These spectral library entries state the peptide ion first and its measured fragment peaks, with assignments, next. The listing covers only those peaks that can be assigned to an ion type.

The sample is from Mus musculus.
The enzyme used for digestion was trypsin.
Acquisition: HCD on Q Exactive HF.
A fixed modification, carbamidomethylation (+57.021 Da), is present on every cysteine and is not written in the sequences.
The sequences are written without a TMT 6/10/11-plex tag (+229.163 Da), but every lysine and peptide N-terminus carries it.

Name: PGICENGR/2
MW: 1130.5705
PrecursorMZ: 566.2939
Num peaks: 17
133.043 9 imm(C(cam))
158.092 20 y1-NH3
175.119 30 y1
215.114 6 y2-NH3
230.170 100 intact tag
232.141 9 y2
329.157 13 y3-NH3
346.183 23 y3
384.244 24 b2
469.333 20 a3
497.328 26 b3
629.365 6 a4
635.257 8 y5
657.359 12 b4
758.407 6 a5
786.402 6 b5
805.361 9 y7
Match confidence: 0.99

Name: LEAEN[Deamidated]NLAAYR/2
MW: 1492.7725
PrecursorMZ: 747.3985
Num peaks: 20
136.076 28 imm(Y)
158.093 15 y1-NH3
175.119 53 y1
228.135 8 int(NL)
230.077 8 int(N[Deamidated]N)
230.170 100 intact tag
299.171 9 int(NLA)
315.259 14 a1
321.156 13 y2-NH3
343.254 10 b1
370.209 8 int(NLAA)
472.297 17 b2
543.335 9 b3
672.377 18 b4
690.358 7 y6-NH3
707.384 62 y6
787.405 19 b5
822.413 16 y7
901.448 22 b6
1022.487 8 y9
Match confidence: 0.99

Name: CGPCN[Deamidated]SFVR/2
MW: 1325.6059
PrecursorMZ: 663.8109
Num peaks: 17
120.081 36 imm(F)
158.092 22 y1-NH3
175.119 66 y1
207.113 6 int(SF-CO)
230.170 100 intact tag
235.108 10 int(SF)
257.161 12 y2-NH3
362.206 27 a1
373.118 11 int(PCN[Deamidated])
390.201 25 b1
430.139 6 int(GPCN[Deamidated])
447.222 28 b2
508.288 56 y4
819.333 38 b5
888.355 6 b6-H2O
906.366 15 b6
937.420 10 y8
Match confidence: 0.99

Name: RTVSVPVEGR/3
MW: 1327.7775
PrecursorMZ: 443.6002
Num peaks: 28
158.092 39 y1-NH3
169.134 57 int(VP-CO)
175.119 39 y1
193.639 8 b1^2+
197.129 30 int(VP)
215.114 18 y2-NH3
230.171 9 intact tag
232.141 92 y2
244.163 8 b2^2+
279.156 10 y5^2+
326.171 18 int(PVE)
337.213 22 b4^2+
344.156 8 y3-NH3
361.183 37 y3
386.748 15 b5^2+
435.274 12 b6^2+
460.251 44 y4
470.292 32 b2-NH3
540.277 12 y5-NH3
557.304 100 y5
569.361 23 b3-NH3
645.425 10 a4
655.411 10 b4-H2O
656.395 27 b4-NH3
673.420 17 b4
743.405 8 y7
744.494 26 a5
772.489 13 b5
Match confidence: 0.99

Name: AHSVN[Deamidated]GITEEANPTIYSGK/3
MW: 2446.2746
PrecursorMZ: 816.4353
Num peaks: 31
136.076 15 imm(Y)
171.113 18 int(GI)
181.097 36 int(PT-H2O)
199.108 26 int(PT)
203.103 6 int(TE-CO)
230.170 78 intact tag
231.098 26 int(TE)
301.207 14 b1
360.140 19 int(TEE)
370.200 19 b5^2+
376.275 22 y1
398.711 52 b6^2+
410.271 6 a2
433.297 53 y2
438.266 34 b2
455.253 7 b7^2+
496.771 29 b8-H2O^2+
520.330 83 y3
525.299 32 b3
596.372 6 a4
624.367 25 b4
634.820 13 b10^2+
683.393 100 y4
739.394 59 b5
796.416 61 b6
796.477 33 y5
881.504 18 a7
897.523 16 y6
909.501 31 b7
994.579 36 y7
1268.634 11 b10
Match confidence: 0.99

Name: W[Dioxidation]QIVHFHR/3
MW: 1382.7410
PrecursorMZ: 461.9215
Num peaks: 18
158.093 16 y1-NH3
175.119 97 y1
230.170 87 intact tag
237.135 11 int(VH)
257.140 23 int(HF-CO)
285.135 45 int(HF)
295.151 26 y2-NH3
312.178 26 y2
442.220 10 y3-NH3
448.239 72 b1
459.246 49 y3
548.303 9 a2
576.298 100 b2
596.305 42 y4
661.387 10 a3
689.383 26 b3
695.374 15 y5
788.452 10 b4
Match confidence: 0.90